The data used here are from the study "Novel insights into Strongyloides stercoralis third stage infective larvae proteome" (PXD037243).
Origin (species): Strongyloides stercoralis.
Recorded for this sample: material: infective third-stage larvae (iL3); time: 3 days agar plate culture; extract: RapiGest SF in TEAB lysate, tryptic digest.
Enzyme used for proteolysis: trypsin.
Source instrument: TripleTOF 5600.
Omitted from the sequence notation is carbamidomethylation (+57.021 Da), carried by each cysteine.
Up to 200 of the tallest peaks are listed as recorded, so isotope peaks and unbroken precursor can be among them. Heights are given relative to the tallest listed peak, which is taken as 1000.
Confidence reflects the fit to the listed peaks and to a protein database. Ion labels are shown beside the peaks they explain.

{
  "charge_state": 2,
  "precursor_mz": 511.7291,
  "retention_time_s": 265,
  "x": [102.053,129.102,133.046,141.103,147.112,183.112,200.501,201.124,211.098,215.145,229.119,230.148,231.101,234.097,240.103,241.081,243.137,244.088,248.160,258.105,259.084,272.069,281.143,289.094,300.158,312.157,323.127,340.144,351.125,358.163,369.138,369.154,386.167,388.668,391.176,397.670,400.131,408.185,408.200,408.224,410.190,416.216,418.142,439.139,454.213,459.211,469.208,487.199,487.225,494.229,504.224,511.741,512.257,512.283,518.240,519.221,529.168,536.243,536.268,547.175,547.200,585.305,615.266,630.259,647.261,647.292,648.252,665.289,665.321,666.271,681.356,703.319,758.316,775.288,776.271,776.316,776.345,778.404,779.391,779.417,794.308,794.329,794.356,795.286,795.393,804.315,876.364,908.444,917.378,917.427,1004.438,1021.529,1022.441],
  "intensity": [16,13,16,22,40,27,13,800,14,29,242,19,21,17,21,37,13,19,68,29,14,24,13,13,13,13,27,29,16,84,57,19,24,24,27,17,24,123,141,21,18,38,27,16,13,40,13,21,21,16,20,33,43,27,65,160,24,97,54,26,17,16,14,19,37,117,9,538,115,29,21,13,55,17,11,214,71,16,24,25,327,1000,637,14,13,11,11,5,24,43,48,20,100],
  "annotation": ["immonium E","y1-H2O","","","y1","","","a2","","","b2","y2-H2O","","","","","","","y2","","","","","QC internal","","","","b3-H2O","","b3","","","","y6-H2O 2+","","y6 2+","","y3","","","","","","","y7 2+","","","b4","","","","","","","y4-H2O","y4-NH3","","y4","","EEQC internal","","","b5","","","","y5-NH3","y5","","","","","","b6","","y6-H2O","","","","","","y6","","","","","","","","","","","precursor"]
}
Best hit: DLEEQCTK, 0.99
Modifications: only the fixed ones; Elemental formula: C40H67N11O18S; Calculated mass: 1021.4386 Da; Error: +4.9 ppm; Bonds covered: 7 of 7; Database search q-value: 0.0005; Observed mass: 1021.444 Da; Order taken from the database: none